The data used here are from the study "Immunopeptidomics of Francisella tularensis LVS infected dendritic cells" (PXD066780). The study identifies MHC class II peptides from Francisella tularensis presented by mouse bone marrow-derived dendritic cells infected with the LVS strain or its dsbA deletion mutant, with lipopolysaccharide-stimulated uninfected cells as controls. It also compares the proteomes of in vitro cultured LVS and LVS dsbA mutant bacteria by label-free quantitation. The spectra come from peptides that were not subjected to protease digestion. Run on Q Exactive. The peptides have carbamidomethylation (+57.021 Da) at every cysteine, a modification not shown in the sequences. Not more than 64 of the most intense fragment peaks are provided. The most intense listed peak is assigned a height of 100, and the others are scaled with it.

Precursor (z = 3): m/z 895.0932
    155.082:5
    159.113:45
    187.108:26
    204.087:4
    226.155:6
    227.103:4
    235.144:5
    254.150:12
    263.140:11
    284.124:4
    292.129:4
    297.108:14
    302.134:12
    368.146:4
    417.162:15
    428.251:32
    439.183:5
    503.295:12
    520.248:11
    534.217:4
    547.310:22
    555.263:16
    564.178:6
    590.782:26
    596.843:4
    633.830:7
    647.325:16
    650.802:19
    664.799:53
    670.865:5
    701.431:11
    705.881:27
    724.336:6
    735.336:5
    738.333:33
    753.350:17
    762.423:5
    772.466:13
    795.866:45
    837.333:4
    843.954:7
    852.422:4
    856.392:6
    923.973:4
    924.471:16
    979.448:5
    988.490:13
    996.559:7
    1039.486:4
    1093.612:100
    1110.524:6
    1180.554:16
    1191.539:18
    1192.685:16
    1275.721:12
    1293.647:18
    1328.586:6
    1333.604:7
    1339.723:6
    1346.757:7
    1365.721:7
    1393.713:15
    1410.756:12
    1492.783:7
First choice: SVDDYQECYLAM[+15.9949]VPSHAVVARTVG
Probability: 99%
Modifications: oxidation on M12; Chemical formula: C115H179N31O39S2; Calculated mass: 2682.2418 Da; Precursor mass error: +6.0 ppm; Protein: Serotransferrin (TF, Q29443); Residues: 257-280; Precursor neutral mass: 2682.258 Da
Fragment annotation:
159.113 a2
187.108 b2
284.124 b3-18
292.129 internal YQ
302.134 b3
417.162 b4
503.295 y5
547.310 y11^2+
596.843 y12^2+
701.431 y7
705.881 y14^2+
762.423 y15^2+
772.466 y8
837.333 b7
843.954 y16^2+
923.973 y17^2+
988.490 y18^2+
996.559 y10
1093.612 y11
1192.685 y12
1275.721 y13-64
1339.723 y13
1346.757 y14-64
1410.756 y14